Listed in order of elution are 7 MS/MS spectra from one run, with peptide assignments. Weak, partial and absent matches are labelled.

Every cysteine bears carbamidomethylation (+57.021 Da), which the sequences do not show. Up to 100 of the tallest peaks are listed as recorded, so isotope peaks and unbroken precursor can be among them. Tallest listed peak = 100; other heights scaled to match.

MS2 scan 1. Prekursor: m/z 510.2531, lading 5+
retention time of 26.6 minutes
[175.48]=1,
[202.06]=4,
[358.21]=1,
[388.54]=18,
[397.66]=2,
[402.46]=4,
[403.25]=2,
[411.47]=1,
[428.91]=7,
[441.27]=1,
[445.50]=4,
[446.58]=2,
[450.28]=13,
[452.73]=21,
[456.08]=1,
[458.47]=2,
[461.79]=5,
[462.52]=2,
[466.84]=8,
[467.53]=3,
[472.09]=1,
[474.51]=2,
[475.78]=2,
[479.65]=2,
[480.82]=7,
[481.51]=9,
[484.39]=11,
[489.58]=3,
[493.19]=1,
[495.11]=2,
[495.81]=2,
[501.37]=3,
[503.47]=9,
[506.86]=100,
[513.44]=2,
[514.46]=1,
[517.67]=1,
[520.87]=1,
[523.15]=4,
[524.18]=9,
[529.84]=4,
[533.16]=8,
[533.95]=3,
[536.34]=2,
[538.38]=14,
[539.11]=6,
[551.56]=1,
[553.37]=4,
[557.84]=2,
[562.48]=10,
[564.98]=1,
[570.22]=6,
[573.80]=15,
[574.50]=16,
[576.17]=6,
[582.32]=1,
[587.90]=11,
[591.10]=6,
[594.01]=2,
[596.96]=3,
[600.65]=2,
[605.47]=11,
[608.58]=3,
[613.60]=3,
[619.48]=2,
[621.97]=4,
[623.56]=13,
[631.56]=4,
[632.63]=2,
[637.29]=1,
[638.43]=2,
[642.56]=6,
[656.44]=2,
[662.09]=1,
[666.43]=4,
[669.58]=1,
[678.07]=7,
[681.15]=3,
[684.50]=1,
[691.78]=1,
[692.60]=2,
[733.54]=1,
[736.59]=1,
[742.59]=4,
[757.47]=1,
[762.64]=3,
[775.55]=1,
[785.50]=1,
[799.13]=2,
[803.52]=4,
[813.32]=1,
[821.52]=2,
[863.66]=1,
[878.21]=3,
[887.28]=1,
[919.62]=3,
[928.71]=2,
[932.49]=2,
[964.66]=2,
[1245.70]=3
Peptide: not identified

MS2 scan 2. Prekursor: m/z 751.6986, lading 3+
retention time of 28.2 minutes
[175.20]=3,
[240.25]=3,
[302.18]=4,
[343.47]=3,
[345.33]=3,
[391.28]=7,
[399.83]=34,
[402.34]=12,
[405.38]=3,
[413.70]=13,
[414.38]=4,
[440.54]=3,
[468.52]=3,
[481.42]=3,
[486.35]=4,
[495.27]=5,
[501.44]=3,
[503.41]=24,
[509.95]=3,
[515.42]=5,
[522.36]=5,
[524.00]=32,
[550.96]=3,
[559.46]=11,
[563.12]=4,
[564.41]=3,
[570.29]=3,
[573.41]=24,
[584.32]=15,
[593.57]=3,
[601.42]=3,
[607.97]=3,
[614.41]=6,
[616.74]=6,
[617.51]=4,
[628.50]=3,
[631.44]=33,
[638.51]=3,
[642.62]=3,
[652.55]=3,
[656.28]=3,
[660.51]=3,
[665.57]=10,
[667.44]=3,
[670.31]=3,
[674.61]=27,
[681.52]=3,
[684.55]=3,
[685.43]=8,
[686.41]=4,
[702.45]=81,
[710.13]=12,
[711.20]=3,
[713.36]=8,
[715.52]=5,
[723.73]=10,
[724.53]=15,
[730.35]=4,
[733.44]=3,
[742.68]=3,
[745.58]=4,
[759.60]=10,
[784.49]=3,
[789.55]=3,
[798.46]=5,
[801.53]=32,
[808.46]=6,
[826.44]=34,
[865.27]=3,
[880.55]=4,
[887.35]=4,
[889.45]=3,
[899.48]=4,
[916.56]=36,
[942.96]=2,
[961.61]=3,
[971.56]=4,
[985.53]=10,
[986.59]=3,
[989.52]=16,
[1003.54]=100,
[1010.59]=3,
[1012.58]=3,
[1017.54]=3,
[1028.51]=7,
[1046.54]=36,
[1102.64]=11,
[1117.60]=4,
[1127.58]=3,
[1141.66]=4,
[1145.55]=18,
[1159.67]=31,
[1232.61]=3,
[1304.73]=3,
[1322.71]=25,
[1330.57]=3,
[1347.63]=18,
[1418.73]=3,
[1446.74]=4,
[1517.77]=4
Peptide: none found

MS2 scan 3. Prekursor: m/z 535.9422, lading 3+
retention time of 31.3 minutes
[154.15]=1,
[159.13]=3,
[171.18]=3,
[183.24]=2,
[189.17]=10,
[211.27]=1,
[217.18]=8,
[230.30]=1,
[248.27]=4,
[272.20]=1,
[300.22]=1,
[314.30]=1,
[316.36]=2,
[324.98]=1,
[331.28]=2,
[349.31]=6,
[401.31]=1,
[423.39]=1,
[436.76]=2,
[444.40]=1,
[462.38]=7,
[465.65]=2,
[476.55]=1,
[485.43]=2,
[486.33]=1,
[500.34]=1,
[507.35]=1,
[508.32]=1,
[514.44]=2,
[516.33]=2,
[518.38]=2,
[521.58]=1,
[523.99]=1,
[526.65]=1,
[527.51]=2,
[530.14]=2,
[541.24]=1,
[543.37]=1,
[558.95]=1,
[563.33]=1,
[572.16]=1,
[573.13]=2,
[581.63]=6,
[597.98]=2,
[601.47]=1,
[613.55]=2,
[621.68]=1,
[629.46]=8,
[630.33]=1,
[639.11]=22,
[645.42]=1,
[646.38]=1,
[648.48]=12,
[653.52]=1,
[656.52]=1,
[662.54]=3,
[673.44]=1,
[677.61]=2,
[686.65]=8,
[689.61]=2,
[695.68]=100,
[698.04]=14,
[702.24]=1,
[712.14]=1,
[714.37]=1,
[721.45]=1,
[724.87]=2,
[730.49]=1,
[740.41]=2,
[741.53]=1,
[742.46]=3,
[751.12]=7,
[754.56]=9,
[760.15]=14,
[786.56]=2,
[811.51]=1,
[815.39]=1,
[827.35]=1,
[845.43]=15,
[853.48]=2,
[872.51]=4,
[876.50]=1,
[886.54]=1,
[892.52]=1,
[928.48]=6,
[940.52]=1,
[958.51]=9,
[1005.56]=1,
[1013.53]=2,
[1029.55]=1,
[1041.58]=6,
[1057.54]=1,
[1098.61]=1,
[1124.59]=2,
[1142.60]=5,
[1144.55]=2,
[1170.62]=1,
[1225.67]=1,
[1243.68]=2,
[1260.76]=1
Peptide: SEREDEVLLVSSSR 35%
Labelled peaks:
y12²⁺ 695.68
b7 845.43
y13²⁺ 760.15
y6 648.48
a2 189.17
b8 958.51
b2 217.18
b11²⁺ 629.46
y13-H2O²⁺ 751.12
y3 349.31
parent-H2O³⁺ 530.14
y5-NH3 518.38

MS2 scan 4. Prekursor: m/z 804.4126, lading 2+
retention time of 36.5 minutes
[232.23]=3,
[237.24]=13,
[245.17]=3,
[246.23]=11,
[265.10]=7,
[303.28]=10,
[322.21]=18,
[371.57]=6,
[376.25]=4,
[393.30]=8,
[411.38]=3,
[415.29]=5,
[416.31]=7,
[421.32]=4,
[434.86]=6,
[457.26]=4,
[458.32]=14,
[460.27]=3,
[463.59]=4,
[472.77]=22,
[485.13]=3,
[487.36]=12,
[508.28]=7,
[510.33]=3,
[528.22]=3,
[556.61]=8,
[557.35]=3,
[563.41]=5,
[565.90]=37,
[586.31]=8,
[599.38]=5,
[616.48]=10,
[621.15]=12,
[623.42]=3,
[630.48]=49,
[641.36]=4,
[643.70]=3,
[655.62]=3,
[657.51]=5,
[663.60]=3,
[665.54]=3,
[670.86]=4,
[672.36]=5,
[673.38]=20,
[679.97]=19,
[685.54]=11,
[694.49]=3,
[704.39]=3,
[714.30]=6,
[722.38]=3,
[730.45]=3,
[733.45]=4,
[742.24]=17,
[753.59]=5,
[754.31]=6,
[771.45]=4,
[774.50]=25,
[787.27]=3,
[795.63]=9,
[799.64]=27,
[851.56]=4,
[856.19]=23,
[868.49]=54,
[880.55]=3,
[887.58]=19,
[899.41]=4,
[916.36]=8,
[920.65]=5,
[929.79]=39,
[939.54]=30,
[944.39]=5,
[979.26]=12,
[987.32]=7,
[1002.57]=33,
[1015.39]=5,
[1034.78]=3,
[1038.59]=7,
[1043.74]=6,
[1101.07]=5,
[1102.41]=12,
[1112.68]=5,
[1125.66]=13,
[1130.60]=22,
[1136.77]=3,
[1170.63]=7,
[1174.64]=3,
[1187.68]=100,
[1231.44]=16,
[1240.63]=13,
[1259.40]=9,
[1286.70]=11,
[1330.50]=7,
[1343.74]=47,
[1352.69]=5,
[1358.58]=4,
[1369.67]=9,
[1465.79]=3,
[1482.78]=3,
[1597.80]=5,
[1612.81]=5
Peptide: no confident match

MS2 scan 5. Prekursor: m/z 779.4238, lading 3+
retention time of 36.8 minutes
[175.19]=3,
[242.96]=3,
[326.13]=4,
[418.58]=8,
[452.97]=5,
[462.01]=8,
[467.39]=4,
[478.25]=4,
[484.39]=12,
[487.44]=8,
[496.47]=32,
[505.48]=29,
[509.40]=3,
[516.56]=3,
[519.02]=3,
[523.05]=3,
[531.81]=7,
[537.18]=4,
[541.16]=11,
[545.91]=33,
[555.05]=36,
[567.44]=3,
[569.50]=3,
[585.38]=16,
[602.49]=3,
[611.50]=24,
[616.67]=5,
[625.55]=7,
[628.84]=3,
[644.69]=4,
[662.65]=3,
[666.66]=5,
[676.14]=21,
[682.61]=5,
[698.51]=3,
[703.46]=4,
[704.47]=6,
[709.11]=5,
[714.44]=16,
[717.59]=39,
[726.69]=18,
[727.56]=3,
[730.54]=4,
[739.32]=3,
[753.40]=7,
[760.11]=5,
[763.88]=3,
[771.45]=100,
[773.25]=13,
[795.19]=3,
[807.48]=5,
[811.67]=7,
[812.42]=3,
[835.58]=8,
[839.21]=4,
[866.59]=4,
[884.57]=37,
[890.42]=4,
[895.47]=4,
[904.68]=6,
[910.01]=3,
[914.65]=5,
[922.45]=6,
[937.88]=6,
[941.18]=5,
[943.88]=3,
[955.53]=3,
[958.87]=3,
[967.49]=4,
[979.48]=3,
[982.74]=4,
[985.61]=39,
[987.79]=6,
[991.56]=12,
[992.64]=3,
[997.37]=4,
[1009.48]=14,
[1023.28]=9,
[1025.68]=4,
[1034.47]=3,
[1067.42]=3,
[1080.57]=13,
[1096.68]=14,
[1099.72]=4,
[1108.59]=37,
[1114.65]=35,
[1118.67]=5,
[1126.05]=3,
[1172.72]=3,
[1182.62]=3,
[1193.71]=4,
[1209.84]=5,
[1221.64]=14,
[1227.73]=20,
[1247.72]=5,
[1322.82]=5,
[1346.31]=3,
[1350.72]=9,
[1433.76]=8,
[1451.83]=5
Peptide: no peptide assigned

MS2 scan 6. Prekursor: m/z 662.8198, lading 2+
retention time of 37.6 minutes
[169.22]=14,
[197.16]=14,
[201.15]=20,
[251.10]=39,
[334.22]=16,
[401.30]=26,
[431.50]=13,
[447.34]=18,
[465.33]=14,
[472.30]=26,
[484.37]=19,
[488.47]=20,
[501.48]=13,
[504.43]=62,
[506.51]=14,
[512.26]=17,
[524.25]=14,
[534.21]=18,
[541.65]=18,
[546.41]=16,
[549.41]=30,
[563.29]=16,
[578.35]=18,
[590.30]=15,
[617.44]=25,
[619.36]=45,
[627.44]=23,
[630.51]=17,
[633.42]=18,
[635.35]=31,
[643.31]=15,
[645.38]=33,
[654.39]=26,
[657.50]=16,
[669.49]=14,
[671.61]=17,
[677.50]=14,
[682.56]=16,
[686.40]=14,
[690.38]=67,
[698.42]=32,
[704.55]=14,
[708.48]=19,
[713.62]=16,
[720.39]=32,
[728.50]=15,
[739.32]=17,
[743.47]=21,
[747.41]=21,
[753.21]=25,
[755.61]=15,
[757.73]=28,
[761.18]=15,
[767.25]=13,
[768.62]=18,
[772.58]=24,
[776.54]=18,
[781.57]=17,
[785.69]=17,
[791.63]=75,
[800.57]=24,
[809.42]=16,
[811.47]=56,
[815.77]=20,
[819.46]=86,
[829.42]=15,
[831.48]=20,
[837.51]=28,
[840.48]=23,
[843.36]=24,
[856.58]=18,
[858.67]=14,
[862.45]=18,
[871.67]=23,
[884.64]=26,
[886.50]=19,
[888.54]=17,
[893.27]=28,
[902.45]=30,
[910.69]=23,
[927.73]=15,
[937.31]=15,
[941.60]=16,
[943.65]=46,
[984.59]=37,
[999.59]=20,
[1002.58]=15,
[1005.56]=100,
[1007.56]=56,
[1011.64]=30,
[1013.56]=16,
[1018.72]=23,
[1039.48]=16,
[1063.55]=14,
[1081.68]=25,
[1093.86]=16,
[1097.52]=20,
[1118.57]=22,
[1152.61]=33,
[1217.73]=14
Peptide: TAFWEAFAPER 95%
Labelled peaks:
y8 1005.56
y7 819.46
y6 690.38
y5 619.36
y9 1152.61
b5 635.35
y4 472.30
y3 401.30

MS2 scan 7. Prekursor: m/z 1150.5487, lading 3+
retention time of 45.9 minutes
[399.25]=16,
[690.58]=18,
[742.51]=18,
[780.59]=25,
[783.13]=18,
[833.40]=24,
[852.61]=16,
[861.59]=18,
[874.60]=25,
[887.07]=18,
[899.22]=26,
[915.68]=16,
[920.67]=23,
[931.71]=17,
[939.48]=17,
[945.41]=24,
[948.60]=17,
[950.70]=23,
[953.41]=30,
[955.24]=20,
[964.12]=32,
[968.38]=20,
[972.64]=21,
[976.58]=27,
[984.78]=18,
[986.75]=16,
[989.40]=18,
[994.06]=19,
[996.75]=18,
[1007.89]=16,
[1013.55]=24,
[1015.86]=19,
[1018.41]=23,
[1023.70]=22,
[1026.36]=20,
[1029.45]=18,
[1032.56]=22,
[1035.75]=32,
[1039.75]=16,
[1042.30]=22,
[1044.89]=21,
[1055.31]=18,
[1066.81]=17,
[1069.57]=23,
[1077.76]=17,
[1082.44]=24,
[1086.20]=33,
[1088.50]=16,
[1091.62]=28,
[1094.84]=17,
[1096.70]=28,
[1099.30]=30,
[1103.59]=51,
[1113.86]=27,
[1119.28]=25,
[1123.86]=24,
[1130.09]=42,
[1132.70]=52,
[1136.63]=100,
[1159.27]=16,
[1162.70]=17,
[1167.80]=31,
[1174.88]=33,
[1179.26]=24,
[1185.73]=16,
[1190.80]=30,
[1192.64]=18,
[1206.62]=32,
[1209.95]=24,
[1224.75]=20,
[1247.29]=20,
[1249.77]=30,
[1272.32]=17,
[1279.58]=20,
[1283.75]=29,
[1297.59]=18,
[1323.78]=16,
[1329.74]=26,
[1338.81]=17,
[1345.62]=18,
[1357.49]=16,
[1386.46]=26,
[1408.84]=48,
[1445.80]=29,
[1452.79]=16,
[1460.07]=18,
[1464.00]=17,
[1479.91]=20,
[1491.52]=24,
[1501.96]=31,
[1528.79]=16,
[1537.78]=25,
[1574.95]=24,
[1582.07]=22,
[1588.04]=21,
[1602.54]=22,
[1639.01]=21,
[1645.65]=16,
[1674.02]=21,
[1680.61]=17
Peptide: unknown

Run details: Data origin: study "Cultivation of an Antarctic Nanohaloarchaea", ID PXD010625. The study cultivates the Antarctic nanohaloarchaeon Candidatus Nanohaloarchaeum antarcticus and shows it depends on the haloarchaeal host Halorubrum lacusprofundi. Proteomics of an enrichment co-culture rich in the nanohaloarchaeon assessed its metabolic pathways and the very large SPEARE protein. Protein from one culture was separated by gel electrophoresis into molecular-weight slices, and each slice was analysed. Sample details: run type: fraction series; organism: Candidatus Nanohaloarchaeum antarcticus with Halorubrum lacusprofundi (enrichment co-culture); material: cells (whole cell protein extract); extract: SDS-PAGE gel slice, in-gel trypsin digest; fraction: gel slice below 52 kDa. The protease used was trypsin. The measurements were made on Orbitrap Fusion Lumos. Fragments were measured at unit resolution, so match them within 0.5 m/z.